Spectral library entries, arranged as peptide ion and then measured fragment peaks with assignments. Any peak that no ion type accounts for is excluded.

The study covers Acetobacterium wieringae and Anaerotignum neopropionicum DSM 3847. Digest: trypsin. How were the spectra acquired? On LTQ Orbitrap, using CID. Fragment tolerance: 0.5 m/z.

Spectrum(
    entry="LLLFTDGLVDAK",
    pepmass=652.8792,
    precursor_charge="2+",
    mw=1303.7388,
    mz_values=np.array([199.1,218.2,227.1,333.2,340.2,432.2,459.3,469.2,530.8,539.8,545.2,602.3,603.4,643.9,717.5,718.6,818.4,855.5,873.3,947.4,965.5,972.4,1078.6,1158.6]),
    intensity_values=np.array([10.7,2.8,12.4,11.6,11.7,7.4,9.0,2.3,29.3,12.1,8.3,13.7,2.4,18.6,24.3,2.3,77.2,4.1,9.9,2.4,97.1,19.5,100.0,5.1]),
    ion=["a2","y2","b2","y3","b3","y4","a4","b4-H2O","y10-H2O 2+","y10 2+","y5","y6","y6 M+1","precursor-H2O 2+","y7","y7 M+1","y8","b8-H2O","b8","y9-H2O","y9","b9","y10","b11"]
)
Confidence in the match: 99%

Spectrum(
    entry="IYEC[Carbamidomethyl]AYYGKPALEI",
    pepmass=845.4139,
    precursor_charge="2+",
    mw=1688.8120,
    mz_values=np.array([542.3,637.2,707.5,727.5,779.9,800.3,890.5,963.3,1053.6,1148.4,1316.4,1413.7,1429.5,1430.4]),
    intensity_values=np.array([42.8,16.1,17.2,78.3,83.0,25.3,33.4,64.7,38.6,100.0,48.7,14.1,100.0,12.4]),
    ion=["y5","b5","y12 2+","y7","b13 2+ or y13-H2O 2+","b6","y8","b7","y9","b9","b11","y12","b12","b12 M+1"]
)
Confidence in the match: 99%

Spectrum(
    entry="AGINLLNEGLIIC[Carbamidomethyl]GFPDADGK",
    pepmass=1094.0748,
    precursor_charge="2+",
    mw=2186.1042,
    mz_values=np.array([390.2,554.3,565.3,582.4,584.3,602.4,603.4,678.4,679.4,696.4,749.3,750.4,806.3,808.3,809.4,825.4,865.5,866.6,882.3,966.4,967.4,977.4,978.4,979.5,995.3,1079.5,1080.5,1108.4,1192.4,1193.5,1203.5,1204.6,1205.6,1221.5,1222.6,1305.4,1362.6,1381.5,1438.6,1473.5,1491.7,1492.7,1568.7,1569.8,1585.6,1586.7,1605.9,1718.6,1983.8,1984.8]),
    intensity_values=np.array([7.0,3.6,4.4,6.1,9.9,82.7,7.0,4.5,6.5,3.9,12.5,3.2,40.9,16.2,4.4,11.2,8.9,4.3,5.1,92.0,18.7,7.3,24.0,6.8,26.2,100.0,27.0,11.9,62.0,18.5,6.6,24.8,7.6,42.1,15.1,8.1,40.4,21.1,3.7,7.1,19.3,9.6,24.2,8.7,70.7,30.7,25.1,12.2,17.1,16.1]),
    ion=["y4","a6","b6-NH3","b6","y6-H2O","y6","y6 M+1","b7-H2O","b7-NH3","b7","y7","y7 M+1","y8","b8-NH3","b8-NH3 M+1","b8","b9-NH3","b9-NH3 M+1","b9","y9","y9 M+1","b10-H2O","b10-NH3","b10-NH3 M+1","b10","y10","y10 M+1","b11","y11","y11 M+1","b12-H2O","b12-NH3","b12-NH3 M+1","b12","b12 M+1","y12","y13","b13","b14","y14-H2O","y14","y14 M+1","b15-NH3","b15-NH3 M+1","b15","b15 M+1","y15","y16","b19","b19 M+1"]
)
Confidence in the match: 90%

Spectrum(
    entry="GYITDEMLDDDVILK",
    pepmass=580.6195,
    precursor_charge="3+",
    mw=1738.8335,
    mz_values=np.array([409.4,462.2,465.9,531.4,550.3,679.2,702.4,760.5,810.2,817.5]),
    intensity_values=np.array([42.2,57.4,28.9,100.0,28.5,57.0,55.4,93.0,92.6,57.4]),
    ion=["y7 2+","b8 2+","y8 2+","y9 2+","b5","b6","y6","y13 2+","b7","y7"]
)
Confidence in the match: 99%